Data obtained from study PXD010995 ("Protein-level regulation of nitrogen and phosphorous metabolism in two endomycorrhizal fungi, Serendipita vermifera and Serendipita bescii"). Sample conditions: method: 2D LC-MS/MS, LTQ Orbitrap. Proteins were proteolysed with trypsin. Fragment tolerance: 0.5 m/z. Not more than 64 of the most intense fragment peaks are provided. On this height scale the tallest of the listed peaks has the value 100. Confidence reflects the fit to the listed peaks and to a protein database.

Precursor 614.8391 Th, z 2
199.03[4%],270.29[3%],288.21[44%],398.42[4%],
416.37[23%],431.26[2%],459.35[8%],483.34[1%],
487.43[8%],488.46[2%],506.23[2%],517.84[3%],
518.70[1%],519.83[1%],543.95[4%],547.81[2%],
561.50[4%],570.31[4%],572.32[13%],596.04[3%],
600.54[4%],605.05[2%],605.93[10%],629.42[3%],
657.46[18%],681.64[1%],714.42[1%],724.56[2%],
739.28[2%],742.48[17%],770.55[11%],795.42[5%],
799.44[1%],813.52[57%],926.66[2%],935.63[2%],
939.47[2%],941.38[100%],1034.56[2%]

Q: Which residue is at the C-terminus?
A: Alanine, symbol A.

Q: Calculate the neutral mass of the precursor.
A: The neutral mass is 1227.664 Da, from (m/z − 1.00728) × 2.

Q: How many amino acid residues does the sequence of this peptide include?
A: 13 amino acid residues.

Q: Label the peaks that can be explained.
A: 288.21 -> y3, 416.37 -> y4, 487.43 -> y5, 600.54 -> y6, 657.46 -> y7, 770.55 -> y8, 926.66 -> y10, 543.95 -> y11++, 459.35 -> b5, 572.32 -> b6, 629.42 -> b7, 742.48 -> b8, 813.52 -> b9, 270.29 -> y3-H2O, 398.42 -> y4-H2O, 795.42 -> b9-H2O, 431.26 -> a5, 605.93 -> parent-H2O++, 488.46 -> y5 isotope

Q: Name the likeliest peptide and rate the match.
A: AAC[+57.0215]GVIGLAKPTA
Match confidence: 0.99

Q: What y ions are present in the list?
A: y3, y4, y5, y6, y7, y8, y10 and y11.

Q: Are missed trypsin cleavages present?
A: It has none.